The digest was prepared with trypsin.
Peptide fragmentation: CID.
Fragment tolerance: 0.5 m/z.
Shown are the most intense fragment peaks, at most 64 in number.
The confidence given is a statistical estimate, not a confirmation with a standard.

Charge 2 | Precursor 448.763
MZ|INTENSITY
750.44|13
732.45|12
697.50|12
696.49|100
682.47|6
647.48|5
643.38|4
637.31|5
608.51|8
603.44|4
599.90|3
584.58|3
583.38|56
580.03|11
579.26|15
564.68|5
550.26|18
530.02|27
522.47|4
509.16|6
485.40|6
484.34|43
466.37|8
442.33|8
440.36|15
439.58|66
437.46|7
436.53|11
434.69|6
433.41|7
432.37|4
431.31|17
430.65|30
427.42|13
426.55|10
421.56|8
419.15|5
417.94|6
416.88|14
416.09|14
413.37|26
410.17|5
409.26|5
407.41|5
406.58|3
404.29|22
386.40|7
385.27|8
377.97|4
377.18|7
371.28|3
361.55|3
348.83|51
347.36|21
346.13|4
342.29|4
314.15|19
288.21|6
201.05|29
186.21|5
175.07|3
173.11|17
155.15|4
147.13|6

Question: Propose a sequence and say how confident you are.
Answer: AELVHSIK
Confidence: 99%

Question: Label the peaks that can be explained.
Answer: 696.49: y(6) | 439.58: precursor-18^2 | 583.38: y(5) | 348.83: y(6)^2 | 484.34: y(4) | 201.05: b(2) | 413.37: b(4) or y(7)^2 | 347.36: y(3) | 314.15: b(3) | 550.26: b(5) | 173.11: a(2) | 750.44: b(7) | 732.45: b(7)-18 | 697.50: y(6) isotope | 466.37: y(4)-18 | 147.13: y(1) | 485.40: y(4) isotope | 637.31: b(6)

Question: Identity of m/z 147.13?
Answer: Assignment for m/z 147.13: y(1), i.e. the last residue (K), charge 1+.

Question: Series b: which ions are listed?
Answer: b2, b3, b5, b6 and b7.

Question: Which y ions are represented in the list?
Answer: y1, y3, y4, y5 and y6.

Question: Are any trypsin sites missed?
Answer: Missed sites: 0.